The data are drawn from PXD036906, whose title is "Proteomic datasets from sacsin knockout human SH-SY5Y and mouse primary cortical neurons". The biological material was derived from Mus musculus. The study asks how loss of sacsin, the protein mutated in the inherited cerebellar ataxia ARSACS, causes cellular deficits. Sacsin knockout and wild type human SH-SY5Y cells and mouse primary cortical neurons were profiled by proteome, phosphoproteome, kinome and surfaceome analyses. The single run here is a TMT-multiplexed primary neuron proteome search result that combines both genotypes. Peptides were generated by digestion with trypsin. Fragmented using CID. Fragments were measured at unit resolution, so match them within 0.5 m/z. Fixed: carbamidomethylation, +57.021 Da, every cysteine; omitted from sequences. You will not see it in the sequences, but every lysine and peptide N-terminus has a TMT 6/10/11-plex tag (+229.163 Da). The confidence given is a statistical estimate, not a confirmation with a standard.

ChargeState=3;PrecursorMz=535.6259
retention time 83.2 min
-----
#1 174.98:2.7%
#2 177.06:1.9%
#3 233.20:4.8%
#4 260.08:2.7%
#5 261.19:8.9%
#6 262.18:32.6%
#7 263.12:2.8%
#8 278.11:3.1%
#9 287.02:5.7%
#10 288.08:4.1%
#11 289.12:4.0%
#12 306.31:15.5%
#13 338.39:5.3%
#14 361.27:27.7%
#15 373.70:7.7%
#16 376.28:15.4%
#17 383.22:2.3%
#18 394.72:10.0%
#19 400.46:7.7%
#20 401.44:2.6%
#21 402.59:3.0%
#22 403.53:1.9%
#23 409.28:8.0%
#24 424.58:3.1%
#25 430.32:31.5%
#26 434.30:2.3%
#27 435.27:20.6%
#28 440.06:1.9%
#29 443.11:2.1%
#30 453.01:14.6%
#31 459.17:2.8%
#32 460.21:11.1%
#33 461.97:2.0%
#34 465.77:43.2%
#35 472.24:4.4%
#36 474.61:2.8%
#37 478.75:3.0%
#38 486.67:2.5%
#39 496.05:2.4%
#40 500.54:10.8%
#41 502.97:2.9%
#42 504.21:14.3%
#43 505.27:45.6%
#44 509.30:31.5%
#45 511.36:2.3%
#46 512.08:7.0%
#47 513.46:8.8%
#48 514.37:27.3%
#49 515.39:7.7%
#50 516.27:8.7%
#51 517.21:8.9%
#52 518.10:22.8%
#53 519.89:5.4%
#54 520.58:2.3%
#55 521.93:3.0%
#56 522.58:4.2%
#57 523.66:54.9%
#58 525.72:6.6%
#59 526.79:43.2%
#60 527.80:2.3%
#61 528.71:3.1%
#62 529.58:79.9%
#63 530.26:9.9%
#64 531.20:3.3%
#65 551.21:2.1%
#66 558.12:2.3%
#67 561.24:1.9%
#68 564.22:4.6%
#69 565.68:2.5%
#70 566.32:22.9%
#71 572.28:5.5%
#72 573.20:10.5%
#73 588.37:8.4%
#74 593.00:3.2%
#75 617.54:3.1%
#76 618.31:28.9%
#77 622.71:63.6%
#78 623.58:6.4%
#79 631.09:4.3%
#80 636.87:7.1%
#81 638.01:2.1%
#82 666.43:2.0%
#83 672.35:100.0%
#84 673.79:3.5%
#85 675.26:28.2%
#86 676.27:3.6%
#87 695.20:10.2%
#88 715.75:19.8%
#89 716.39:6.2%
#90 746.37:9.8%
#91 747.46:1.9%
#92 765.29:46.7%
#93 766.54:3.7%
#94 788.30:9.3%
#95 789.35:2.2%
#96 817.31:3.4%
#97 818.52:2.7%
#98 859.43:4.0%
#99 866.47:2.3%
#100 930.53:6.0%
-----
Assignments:
174.98	y1 +R
262.18	y2 +S
361.27	y3 +V
460.21	y4 +V
588.37	y5 +Q
746.37	y7 +AS
817.31	y8 +A
409.28	y8²⁺
788.30	b5
859.43	b6 +A
430.32	b6²⁺
509.30	b8²⁺ +AS
573.20	b9²⁺ +Q
622.71	b10²⁺ +V
672.35	b11²⁺ +V
715.75	b12²⁺ +S
513.46	y10-H2O²⁺
465.77	y9²⁺ or b7²⁺
675.26	b4 or y6
529.58	precursor-H2O³⁺
747.46	y7+i
789.35	b5+i
Leading candidate: CGDLLAASQVVSR, probability 99%
Modified residues: only the fixed ones
Theoretical neutral mass: 1603.8555 Da
From protein: Nuclear pore complex protein Nup93 (Nup93, Q8BJ71)
Protein positions: 328-340
Protein's organism: Mus musculus
Order taken from the database: C1-L5, A7-S8